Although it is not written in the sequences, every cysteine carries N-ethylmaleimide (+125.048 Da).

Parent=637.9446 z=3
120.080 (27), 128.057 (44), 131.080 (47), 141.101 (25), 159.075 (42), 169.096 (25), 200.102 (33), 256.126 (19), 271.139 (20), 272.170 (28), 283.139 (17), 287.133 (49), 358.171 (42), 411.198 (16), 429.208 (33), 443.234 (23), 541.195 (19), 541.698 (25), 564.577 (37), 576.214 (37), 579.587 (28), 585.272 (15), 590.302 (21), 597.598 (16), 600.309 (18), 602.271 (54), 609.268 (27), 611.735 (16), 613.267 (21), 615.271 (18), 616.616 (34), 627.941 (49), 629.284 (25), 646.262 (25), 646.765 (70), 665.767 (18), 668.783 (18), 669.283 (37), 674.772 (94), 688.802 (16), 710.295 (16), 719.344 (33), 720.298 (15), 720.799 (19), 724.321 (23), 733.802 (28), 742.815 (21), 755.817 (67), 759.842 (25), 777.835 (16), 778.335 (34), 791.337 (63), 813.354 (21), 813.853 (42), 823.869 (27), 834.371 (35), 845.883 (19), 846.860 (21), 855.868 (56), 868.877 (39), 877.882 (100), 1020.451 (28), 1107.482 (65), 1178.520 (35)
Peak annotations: y(2) at 272.170, y(12)²⁺ at 668.783, y(14)²⁺ at 777.835, y(15)²⁺ at 813.354, b(2) at 159.075, b(3) at 287.133, b(4) at 358.171, b(5) at 429.208, y(11)-NH3²⁺ at 611.735, y(13)-NH3²⁺ at 733.802, y(16)-NH3²⁺ at 868.877, b(5)-H2O at 411.198, a(2) at 131.080, int. AQA at 271.139, F immonium at 120.080
Candidate: SAQAAFPIPAGM(+15.99)TAEQPR + an iron(III) ion in place of three protons (+52.911 Da) (site open)
Confidence: 0.40

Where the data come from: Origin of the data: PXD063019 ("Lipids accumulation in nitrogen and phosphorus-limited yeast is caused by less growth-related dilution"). Organisms in this study: Yarrowia lipolytica and Rhodotorula toruloides. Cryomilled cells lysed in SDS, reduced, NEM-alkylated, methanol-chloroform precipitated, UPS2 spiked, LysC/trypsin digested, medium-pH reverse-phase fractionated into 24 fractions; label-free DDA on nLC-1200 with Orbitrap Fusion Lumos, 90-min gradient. Sample details: strain: IFO0880; material: cells; method: label-free data-dependent acquisition, Orbitrap Fusion Lumos. The digest was prepared with trypsin. Acquired with HCD fragmentation.